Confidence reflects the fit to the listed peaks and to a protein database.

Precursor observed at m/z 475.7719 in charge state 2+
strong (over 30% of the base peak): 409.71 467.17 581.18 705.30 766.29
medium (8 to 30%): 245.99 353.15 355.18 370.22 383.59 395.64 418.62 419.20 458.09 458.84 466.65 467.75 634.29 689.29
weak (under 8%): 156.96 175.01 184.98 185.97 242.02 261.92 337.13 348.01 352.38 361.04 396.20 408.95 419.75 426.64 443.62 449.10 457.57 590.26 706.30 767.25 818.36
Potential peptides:
1) LAGKPTHIN (confidence 0.90)
Modifications: none; Elemental formula: C42H71N13O12; Precursor mass error: -5.5 ppm; Intensity explained: 59%; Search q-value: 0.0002; Protein: Immunoglobulin alpha-2 heavy chain (P0DOX2); Location: 434-442; Measured neutral mass: 949.529 Da; Order not fixed by the main ion series: P5-H7
Identified fragments: b8^2 = 409.71, b7 = 705.30, y5 = 581.18, y7 = 766.29, parent-H2O^2 = 466.65, y2 = 245.99, b4-NH3 = 353.15, y7^2 = 383.59, y8^2 = 419.20, y6^2 = 355.18, b4 = 370.22, b2 = 184.98, y7 isotope = 767.25, b8 = 818.36, a2 = 156.96, b5-H2O = 449.10, b7 isotope = 706.30, b3 = 242.02

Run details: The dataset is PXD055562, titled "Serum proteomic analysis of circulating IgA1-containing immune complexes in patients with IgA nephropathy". This sample is of Homo sapiens origin. The digesting enzyme was trypsin. Run on LTQ Orbitrap Velos. Expect fragment mass errors of up to 0.5 m/z.